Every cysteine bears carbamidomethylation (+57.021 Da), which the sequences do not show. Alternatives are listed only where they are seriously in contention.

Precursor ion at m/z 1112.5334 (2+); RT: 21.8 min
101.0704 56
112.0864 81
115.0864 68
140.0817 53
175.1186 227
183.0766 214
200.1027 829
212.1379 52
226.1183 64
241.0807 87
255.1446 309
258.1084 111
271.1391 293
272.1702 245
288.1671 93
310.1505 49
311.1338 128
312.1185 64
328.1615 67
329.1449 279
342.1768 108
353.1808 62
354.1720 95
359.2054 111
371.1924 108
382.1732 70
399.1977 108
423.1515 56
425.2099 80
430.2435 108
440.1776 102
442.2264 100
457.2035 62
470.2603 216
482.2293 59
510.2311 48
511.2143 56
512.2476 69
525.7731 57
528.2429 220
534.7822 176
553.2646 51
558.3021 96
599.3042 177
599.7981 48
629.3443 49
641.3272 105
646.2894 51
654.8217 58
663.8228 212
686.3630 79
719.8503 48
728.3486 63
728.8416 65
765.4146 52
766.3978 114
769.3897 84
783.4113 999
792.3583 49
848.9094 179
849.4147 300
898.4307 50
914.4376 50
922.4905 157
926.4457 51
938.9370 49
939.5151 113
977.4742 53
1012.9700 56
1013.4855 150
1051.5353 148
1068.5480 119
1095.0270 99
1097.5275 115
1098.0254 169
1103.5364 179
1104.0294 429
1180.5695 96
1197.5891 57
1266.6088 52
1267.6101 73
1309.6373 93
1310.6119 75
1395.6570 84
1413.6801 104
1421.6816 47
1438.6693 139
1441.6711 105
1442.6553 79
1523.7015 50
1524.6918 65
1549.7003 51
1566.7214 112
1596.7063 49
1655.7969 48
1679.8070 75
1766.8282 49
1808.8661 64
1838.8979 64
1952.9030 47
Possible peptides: {"AQAQELQEEEERPGAGAASPR": "confident"}
Share of listed intensity explained: 77%; Cleavages seen: 18 of 20; Observed mass: 2223.052 Da
Fragment annotation: [(175.1186, "y1"), (272.1702, "y2"), (359.2054, "y3"), (430.2435, "y4"), (558.3021, "y6"), (629.3443, "y7"), (686.3630, "y8"), (783.4113, "y9"), (939.5151, "y10"), (470.2603, "y10++"), (1068.5480, "y11"), (534.7822, "y11++"), (1197.5891, "y12"), (599.3042, "y12++"), (663.8228, "y13++"), (728.3486, "y14++"), (792.3583, "y15++"), (848.9094, "y16++"), (977.4742, "y18++"), (1012.9700, "y19++"), (200.1027, "b2"), (271.1391, "b3"), (399.1977, "b4"), (528.2429, "b5"), (641.3272, "b6"), (769.3897, "b7"), (898.4307, "b8"), (1441.6711, "b12"), (1952.9030, "b19"), (255.1446, "y2-NH3"), (342.1768, "y3-NH3"), (765.4146, "y9-H2O"), (766.3978, "y9-NH3"), (922.4905, "y10-NH3"), (1051.5353, "y11-NH3"), (525.7731, "y11-H2O++"), (1180.5695, "y12-NH3"), (1309.6373, "y13-NH3"), (654.8217, "y13-H2O++"), (1438.6693, "y14-NH3"), (1566.7214, "y15-NH3"), (1679.8070, "y16-NH3"), (1808.8661, "y17-NH3"), (183.0766, "b2-NH3"), (382.1732, "b4-NH3"), (510.2311, "b5-H2O"), (511.2143, "b5-NH3"), (1103.5364, "prec-H2O++"), (1104.0294, "prec-NH3++"), (226.1183, "internal PGA"), (258.1084, "internal QE"), (311.1338, "internal AQE-H2O"), (328.1615, "internal QAQ"), (329.1449, "internal AQE"), (353.1808, "internal QEL-H2O"), (371.1924, "internal QEL"), (457.2035, "internal QAQE"), (512.2476, "internal EERP"), (101.0704, "Q immonium"), (112.0864, "R-NH3 immonium"), (849.4147, "y16++ iso1")]

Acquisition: The sample: run type: standard. Fragment ions were generated by HCD. Material: synthetic peptides.